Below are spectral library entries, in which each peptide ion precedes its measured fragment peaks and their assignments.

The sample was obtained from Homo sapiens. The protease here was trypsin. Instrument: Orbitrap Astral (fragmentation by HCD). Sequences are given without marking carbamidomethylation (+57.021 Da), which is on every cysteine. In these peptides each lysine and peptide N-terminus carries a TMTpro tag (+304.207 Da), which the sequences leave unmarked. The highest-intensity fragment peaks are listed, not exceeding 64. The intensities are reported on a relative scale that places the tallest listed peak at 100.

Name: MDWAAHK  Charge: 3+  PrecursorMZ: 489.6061
[
{110.071, 100.0} "Imm-H"
{120.081, 34.8}
{141.103, 4.8}
{156.076, 8.4}
{159.092, 55.6} "Imm-W"
{169.098, 3.9}
{181.107, 4.6} "int AH-CO"
{187.086, 5.1}
{209.104, 10.6} "int AH"
{230.170, 9.7}
{233.178, 13.7}
{258.166, 15.6}
{271.689, 4.0}
{272.164, 20.2}
{274.689, 6.0}
{285.686, 5.2}
{290.183, 4.2}
{294.192, 4.7}
{294.693, 65.1} "y2 2+"
{305.214, 23.7} "whole tag"
{314.681, 4.6}
{323.228, 4.2}
{330.210, 12.2} "y3 2+"
{331.701, 4.8}
{345.698, 6.4}
{355.185, 6.2}
{362.237, 16.6}
{388.288, 19.8}
{406.262, 17.0}
{410.216, 5.9}
{427.243, 5.2}
{433.260, 4.0}
{434.261, 4.7}
{436.256, 11.7} "b1"
{442.272, 10.9}
{447.327, 6.3}
{450.315, 4.7}
{451.320, 91.7} "y1"
{458.770, 8.0} "y5 2+"
{459.754, 6.1}
{475.322, 7.3}
{499.292, 5.1}
{515.326, 5.2}
{543.320, 23.8}
{548.372, 36.2}
{551.282, 76.6} "b2"
{588.379, 31.7} "y2"
{608.306, 5.0}
{651.347, 4.0}
{653.334, 4.2}
{653.841, 4.8}
{656.348, 4.0}
{659.416, 23.3} "y3"
{663.400, 4.8}
{679.339, 14.8}
{709.369, 12.3} "a3"
{730.456, 8.3} "y4"
{737.361, 38.4} "b3"
{756.396, 4.1}
{761.444, 9.7}
{780.404, 11.1} "a4"
{808.396, 40.9} "b4"
{879.434, 29.6} "b5"
{1146.543, 4.3}
]
Estimated confidence: 99%

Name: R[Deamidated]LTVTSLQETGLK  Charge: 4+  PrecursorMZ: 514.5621
[
{110.071, 6.2}
{120.080, 5.6}
{159.091, 5.1}
{171.076, 17.6}
{173.128, 10.8} "int TV-CO"
{201.125, 7.1} "int TV"
{241.080, 6.7}
{242.152, 5.5} "int LQ"
{282.143, 5.8}
{284.159, 9.2}
{305.213, 12.8} "whole tag"
{321.199, 11.3}
{322.240, 7.6}
{329.713, 9.0} "b3-H2O 2+"
{330.204, 6.3} "b3-NH3 2+"
{338.723, 5.8} "b3 2+"
{365.249, 5.6}
{379.248, 15.4} "b4-H2O 2+"
{404.284, 14.1}
{405.287, 14.8}
{406.260, 5.4}
{429.778, 7.3} "b5-H2O 2+"
{445.271, 11.9}
{451.319, 100.0} "y1"
{455.278, 5.6}
{462.300, 18.4} "b1"
{464.283, 8.5}
{464.778, 9.0}
{512.809, 15.4}
{555.297, 5.6}
{558.354, 7.8} "b2-NH3"
{564.401, 18.0} "y2"
{565.362, 6.0}
{572.342, 5.8}
{575.384, 11.2} "b2"
{616.435, 6.3}
{621.426, 20.8} "y3"
{632.839, 6.3}
{636.402, 7.7}
{641.373, 5.8}
{658.417, 12.5} "b3-H2O"
{659.403, 14.9} "b3-NH3"
{665.711, 6.1}
{667.384, 5.9} "b9 2+"
{676.436, 7.4} "b3"
{679.374, 16.3}
{705.421, 21.7}
{715.499, 7.9}
{722.470, 8.2} "y4"
{723.434, 8.9}
{731.431, 13.8}
{735.916, 6.1}
{745.422, 10.4}
{746.425, 17.6} "b11 2+"
{775.495, 7.3} "b4"
{787.660, 6.2}
{804.499, 5.4}
{822.502, 10.9}
{832.497, 6.1}
{850.428, 5.5}
{851.515, 5.5} "y5"
{945.572, 10.3} "b6-H2O"
{964.578, 5.1}
{1201.923, 5.3}
]
Estimated confidence: 90%